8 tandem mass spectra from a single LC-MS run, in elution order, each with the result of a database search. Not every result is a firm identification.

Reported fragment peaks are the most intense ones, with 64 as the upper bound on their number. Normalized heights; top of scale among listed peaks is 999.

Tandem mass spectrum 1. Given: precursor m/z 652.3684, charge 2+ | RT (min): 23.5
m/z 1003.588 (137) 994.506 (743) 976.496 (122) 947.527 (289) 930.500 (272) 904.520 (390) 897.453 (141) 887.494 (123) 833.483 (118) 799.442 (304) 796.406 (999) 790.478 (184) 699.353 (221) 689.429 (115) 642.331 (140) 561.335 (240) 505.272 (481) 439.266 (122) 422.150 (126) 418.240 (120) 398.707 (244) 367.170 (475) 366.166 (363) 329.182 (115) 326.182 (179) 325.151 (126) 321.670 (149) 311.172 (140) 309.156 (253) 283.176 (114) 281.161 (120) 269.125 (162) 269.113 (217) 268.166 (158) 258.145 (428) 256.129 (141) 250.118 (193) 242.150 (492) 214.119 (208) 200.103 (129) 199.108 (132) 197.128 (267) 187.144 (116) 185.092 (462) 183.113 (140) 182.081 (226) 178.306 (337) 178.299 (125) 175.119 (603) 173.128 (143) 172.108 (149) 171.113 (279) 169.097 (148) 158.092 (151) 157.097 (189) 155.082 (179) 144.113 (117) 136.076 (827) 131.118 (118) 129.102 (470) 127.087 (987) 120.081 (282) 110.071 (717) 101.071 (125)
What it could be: unknown
Precursor neutral mass: 1302.722 Da

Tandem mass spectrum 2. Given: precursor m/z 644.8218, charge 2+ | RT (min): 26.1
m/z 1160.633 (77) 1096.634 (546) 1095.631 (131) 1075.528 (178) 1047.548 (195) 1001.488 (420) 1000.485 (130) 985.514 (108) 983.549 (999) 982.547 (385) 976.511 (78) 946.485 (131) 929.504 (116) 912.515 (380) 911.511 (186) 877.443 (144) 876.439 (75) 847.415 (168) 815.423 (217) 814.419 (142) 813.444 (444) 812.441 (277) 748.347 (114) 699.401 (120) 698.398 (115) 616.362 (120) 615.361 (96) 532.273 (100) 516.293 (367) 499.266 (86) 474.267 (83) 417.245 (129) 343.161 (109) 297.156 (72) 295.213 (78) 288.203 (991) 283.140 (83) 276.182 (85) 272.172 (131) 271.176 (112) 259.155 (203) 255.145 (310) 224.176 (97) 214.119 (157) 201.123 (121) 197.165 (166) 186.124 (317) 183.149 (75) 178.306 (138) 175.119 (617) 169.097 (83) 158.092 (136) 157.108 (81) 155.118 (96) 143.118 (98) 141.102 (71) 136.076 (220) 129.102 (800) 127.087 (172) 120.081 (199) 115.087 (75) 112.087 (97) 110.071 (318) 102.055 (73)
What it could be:
#1 NVEVVTDDIER [very high, 98%]
PTMs: none
Calculated monoisotopic mass: 1287.6307 Da
Error: -1.3 ppm
Bonds covered: 7 of 10
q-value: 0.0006
Precursor neutral mass: 1287.629 Da
Specificity: one end was not made by the enzyme
Fragment ions: 102.055 [imm. E]; 112.087 [imm. R-NH3]; 157.108 [y1-H2O]; 158.092 [y1-NH3]; 175.119 [y1]; 186.124 [a2]; 214.119 [b2]; 343.161 [b3]; 417.245 [y3]; 532.273 [y4]; 748.347 [y6]; 847.415 [y7]; 946.485 [y8]; 1075.528 [y9]

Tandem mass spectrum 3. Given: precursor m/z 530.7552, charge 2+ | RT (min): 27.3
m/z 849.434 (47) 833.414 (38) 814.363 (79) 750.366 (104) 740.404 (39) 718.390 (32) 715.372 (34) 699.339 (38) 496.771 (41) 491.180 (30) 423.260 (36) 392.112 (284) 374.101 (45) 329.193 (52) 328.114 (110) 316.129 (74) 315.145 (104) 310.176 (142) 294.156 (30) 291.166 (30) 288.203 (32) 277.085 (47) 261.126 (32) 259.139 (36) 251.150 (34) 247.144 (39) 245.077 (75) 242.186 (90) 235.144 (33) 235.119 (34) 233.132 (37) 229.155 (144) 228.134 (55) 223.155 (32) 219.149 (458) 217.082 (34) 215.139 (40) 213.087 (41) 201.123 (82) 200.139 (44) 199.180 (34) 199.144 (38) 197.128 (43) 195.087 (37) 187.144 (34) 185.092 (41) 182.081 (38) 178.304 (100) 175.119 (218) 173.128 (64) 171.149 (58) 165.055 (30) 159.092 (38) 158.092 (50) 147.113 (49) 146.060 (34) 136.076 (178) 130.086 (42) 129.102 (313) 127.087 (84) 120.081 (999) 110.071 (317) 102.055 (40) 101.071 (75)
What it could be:
#1 FVDEM(ox)LKY [moderate, 65%]
Precursor neutral mass: 1059.496 Da
Fragment ions: 102.055 [imm. E]; 120.081 [imm. F]; 136.076 [imm. Y]; 182.081 [y1]; 219.149 [a2]; 247.144 [b2]; 310.176 [y2]; 374.101 [internal-DEM(ox)-H2O]; 392.112 [internal-DEM(ox)]; 423.260 [y3]; 491.180 [internal-VDEM(ox)]; 699.339 [y5]; 750.366 [y6-CH4SO]; 814.363 [y6]; 849.434 [y7-CH4SO]

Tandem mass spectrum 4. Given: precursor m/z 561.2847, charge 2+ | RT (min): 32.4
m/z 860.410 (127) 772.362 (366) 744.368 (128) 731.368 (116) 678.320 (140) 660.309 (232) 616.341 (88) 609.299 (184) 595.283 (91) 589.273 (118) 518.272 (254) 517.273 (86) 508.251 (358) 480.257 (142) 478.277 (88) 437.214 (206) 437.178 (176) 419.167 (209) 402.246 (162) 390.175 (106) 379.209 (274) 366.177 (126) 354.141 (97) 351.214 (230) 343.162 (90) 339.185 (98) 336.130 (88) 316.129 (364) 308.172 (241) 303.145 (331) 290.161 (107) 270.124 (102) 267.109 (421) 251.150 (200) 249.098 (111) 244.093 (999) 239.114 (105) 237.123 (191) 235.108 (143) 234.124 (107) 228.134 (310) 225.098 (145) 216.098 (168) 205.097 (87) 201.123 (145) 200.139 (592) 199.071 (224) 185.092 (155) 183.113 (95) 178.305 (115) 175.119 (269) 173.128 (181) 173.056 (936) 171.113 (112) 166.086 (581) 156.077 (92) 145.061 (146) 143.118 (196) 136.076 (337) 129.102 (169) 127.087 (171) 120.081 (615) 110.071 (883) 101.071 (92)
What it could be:
#1 KDHLDYIAF [moderate, 70%]
Precursor neutral mass: 1120.555 Da
Fragment ions: 110.071 [imm. H]; 120.081 [imm. F]; 136.076 [imm. Y]; 166.086 [y1]; 237.123 [y2]; 366.177 [internal-DHL]; 609.299 [b5]; 744.368 [a6]; 772.362 [b6]

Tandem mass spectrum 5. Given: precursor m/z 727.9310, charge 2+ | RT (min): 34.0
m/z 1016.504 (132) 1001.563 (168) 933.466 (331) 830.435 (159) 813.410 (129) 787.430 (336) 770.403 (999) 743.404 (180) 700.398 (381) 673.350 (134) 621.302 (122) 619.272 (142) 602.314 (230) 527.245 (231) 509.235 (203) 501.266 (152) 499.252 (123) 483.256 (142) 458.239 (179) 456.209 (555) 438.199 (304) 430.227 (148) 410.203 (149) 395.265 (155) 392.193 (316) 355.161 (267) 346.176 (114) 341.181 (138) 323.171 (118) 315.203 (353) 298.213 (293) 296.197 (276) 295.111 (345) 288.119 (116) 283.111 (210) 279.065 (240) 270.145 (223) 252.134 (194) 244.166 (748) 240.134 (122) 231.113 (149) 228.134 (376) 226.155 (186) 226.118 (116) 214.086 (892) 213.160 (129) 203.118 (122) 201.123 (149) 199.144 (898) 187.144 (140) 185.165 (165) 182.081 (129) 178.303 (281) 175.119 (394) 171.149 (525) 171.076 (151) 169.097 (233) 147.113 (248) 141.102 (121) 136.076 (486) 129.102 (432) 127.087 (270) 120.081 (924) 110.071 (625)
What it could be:
#1 VVVLTISPEQK(carb)AK [very low, 35%]
Precursor neutral mass: 1453.847 Da
Fragment ions: 129.102 [y1-H2O]; 147.113 [y1]; 171.149 [a2]; 199.144 [b2]; 201.123 [y2-NH3]; 298.213 [b3]; 743.404 [y6]; 813.410 [y7-NH3]; 830.435 [y7]

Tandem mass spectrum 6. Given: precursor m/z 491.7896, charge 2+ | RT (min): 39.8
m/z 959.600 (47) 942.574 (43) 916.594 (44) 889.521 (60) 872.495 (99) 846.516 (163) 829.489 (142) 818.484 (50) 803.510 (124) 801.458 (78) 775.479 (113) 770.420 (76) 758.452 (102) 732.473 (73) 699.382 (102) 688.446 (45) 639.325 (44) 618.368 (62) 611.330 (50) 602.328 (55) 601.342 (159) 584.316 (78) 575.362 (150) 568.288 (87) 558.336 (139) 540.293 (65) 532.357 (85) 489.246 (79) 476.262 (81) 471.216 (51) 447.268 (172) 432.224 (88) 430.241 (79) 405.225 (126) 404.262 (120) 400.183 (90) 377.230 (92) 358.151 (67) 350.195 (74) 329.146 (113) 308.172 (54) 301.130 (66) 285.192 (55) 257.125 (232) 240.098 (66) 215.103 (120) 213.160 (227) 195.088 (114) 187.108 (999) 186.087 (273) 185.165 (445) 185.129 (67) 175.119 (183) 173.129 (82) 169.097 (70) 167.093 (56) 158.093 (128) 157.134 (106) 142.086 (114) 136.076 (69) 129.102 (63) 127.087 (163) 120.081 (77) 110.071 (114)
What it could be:
#1 IVAPLGHYL [high, 85%]
PTMs: none
Calculated monoisotopic mass: 981.5648 Da
Error: -0.1 ppm
Bonds covered: 5 of 8
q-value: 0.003
Precursor neutral mass: 981.565 Da
Specificity: one end was not made by the enzyme
Fragment ions: 110.071 [imm. H]; 136.076 [imm. Y]; 185.165 [a2]; 213.160 [b2]; 350.195 [y6++]; 432.224 [y3]; 489.246 [y4]; 602.328 [y5]; 699.382 [y6]; 770.420 [y7]

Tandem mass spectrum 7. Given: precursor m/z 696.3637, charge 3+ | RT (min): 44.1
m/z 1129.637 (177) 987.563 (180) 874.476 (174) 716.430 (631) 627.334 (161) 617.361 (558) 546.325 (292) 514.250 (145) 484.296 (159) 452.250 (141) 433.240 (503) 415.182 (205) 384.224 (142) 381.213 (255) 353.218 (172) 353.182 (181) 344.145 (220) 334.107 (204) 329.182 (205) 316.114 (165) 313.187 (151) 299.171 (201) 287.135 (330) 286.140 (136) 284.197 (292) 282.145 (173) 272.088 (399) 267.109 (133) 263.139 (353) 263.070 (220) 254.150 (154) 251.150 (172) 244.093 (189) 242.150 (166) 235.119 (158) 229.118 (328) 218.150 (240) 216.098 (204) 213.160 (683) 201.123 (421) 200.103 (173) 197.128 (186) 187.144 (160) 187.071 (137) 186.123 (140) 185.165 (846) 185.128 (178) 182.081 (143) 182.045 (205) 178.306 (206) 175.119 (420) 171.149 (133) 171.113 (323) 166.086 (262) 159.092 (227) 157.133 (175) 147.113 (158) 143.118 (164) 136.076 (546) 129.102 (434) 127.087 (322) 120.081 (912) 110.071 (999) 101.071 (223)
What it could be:
#1 LVVEDAVNDDNSVVALSQAK picked at isotope +1 [high, 90%]
PTMs: none
Calculated monoisotopic mass: 2085.0590 Da
Bonds covered: 8 of 19
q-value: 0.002
Precursor neutral mass: 2086.069 Da (M+1 peak)
Fragment ions: 101.071 [imm. Q]; 129.102 [y1-H2O]; 147.113 [y1]; 185.165 [a2]; 201.123 [y2-NH3]; 213.160 [b2]; 218.150 [y2]; 284.197 [internal-VAL]; 286.140 [internal-DAV]; 287.135 [internal-SQA]; 316.114 [internal-EDA]; 329.182 [y3-NH3]; 344.145 [internal-VED]; 415.182 [internal-VEDA]; 433.240 [y4]; 546.325 [y5]; 617.361 [y6]; 627.334 [b6]; 716.430 [y7]

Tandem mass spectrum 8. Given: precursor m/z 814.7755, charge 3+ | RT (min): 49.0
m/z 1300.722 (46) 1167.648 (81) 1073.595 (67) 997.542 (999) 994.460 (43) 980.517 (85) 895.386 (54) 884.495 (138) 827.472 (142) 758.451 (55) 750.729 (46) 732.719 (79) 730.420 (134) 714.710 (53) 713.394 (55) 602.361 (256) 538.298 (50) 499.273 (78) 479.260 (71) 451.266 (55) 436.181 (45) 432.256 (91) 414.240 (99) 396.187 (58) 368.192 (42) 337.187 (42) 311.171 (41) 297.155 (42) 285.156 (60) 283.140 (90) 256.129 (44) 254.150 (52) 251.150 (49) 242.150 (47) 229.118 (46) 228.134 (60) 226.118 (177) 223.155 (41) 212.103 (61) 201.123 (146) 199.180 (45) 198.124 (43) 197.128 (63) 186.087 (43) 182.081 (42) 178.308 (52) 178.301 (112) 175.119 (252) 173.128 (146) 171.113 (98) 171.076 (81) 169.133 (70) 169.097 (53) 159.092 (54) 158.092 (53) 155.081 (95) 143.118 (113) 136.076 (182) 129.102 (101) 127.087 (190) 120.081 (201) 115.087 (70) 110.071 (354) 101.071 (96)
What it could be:
#1 GLVGPAGPVGPTGSQGLP(ox)GPQGLSGLR [low, 40%]
Precursor neutral mass: 2441.305 Da
Fragment ions: 101.071 [imm. Q]; 127.087 [internal-GP-CO]; 143.118 [a2]; 155.081 [internal-GP]; 158.092 [y1-NH3]; 169.097 [internal-PA]; 169.133 [internal-PV-CO]; 171.076 [internal-P(ox)G]; 171.113 [b2]; 173.128 [internal-LS-CO]; 175.119 [y1]; 186.087 [internal-QG]; 197.128 [internal-PV]; 198.124 [internal-PQ-CO]; 201.123 [internal-LS]; 226.118 [internal-PQ]; 254.150 [internal-VGP]; 256.129 [internal-GPT]; 283.140 [internal-GPQ]; 311.171 [internal-GPVG]; 396.187 [internal-P(ox)GPQ]; 414.240 [y8++]; 432.256 [y4]; 479.260 [internal-PAGPVG]; 499.273 [y10++]; 602.361 [y6]; 713.394 [y7-NH3]; 730.420 [y7]; 827.472 [y8]; 884.495 [y9]; 980.517 [y10-NH3]; 997.542 [y10]; 1167.648 [y12]

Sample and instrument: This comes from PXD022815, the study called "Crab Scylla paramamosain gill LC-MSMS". The sample comes from Scylla paramamosain. Digestion: trypsin. Acquisition: HCD on Orbitrap Fusion Lumos.